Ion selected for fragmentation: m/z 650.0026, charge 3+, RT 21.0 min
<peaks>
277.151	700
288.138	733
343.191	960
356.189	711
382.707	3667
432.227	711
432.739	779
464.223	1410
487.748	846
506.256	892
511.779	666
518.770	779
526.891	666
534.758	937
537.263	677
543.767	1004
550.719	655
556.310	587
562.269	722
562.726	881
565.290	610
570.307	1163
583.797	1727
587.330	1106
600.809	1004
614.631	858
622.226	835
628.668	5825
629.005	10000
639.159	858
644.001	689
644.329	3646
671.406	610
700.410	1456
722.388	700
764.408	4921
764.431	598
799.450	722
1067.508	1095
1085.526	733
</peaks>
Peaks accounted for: no ion series assigned
What it could be: no reliable match
Measured neutral mass: 1946.986 Da

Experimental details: Cleavage enzyme: trypsin. The mass spectrometer used for acquisition was timsTOF Pro.